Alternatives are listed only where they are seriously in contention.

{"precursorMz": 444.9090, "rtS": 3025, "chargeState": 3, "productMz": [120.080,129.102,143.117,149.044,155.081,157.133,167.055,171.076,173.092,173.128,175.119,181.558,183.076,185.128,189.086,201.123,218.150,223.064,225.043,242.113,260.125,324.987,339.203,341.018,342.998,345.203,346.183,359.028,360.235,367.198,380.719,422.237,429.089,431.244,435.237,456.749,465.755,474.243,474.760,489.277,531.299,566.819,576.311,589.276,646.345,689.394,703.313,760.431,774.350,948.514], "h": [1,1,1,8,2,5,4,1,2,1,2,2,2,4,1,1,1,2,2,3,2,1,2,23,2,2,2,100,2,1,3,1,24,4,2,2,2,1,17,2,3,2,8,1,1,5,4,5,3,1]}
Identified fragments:
m/z 175.12: y1 +R
m/z 360.24: y2 +K[Carbamidomethyl]
m/z 489.28: y3 +E
m/z 576.31: y4 +S
m/z 689.39: y5 +L
m/z 345.20: y5++
m/z 760.43: y6 +A
m/z 380.72: y6++
m/z 431.24: y7++ +T
m/z 948.51: y8 +S
m/z 474.76: y8++
m/z 531.30: y9++ +L
m/z 566.82: y10++ +A
m/z 422.24: y7-H2O++
m/z 465.76: y8-H2O++
m/z 183.08: b2-H2O
m/z 367.20: b4-H2O
m/z 173.09: a2
m/z 242.11: int. STA-H2O
m/z 260.13: int. STA
Peptide: EAALSTALSEK[Carbamidomethyl]R
Match confidence: 85%
Modified residues: carbamidomethylation on K11
Precursor mass error: +0.5 ppm
Explained intensity: 25%
Bonds covered: 10 of 11
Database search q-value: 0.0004
Protein match: Prelamin-A/C (Lmna, P48678)
Taxon: Mus musculus

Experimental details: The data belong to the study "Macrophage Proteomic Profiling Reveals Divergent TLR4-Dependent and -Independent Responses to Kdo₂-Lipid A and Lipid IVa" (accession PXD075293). The sample analysed here came from Mus musculus. The sample: strain: immortalized bone-marrow-derived macrophages (iBMDM); material: cells; genotype: wild type; treatment: Pam3CSK4 priming then transfected Kdo2-lipid A (double stimulation); time: 6 h priming then 24 h transfection. The proteins underwent trypsin digestion. These are HCD spectra acquired on LTQ Orbitrap Elite.